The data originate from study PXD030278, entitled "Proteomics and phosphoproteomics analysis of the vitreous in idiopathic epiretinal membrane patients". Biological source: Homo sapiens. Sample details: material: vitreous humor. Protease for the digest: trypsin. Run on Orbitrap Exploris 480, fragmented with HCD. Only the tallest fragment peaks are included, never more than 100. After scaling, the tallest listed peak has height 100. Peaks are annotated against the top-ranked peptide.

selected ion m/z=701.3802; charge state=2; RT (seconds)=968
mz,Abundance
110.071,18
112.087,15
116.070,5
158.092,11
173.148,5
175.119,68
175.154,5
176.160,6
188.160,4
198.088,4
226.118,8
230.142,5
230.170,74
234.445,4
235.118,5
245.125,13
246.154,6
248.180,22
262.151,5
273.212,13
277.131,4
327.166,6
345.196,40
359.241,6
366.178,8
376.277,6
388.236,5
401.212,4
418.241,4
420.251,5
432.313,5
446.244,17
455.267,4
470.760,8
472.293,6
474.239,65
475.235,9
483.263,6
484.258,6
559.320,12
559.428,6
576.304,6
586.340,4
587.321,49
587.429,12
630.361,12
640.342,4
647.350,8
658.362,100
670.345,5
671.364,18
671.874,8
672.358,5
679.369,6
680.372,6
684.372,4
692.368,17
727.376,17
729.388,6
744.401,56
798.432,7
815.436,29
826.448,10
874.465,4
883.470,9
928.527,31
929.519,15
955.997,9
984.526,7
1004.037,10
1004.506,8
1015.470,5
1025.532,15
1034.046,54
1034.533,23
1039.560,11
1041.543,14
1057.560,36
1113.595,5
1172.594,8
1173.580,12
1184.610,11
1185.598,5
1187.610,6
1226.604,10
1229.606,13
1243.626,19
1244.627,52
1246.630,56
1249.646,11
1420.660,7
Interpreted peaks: 112.09 imm R-NH3; 158.09 y1-NH3; 175.12 y1; 226.12 internal PAG; 230.17 cleaved tag; 245.13 y2-NH3; 262.15 y2; 327.17 internal PAGT; 345.20 b1; 401.21 y4-NH3; 418.24 y4; 446.24 a2; 474.24 b2; 576.30 y6; 587.32 b3; 630.36 a4; 640.34 b4-H2O; 647.35 y7; 658.36 b4; 692.37 parent-H2O²⁺; 727.38 y8-NH3; 744.40 y8; 815.44 y9; 826.45 b6; 883.47 b7; 928.53 y10; 984.53 b8; 1039.56 y11-H2O; 1041.54 b9; 1057.56 y11
Ranked matches:
1. [TMT6plex]-DELAPAGTGVSR | 99%
Cleavages seen: 11 of 11
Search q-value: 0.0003
Organism: Homo sapiens
Precursor neutral mass: 1400.746 Da
Residues whose order the peaks leave open: none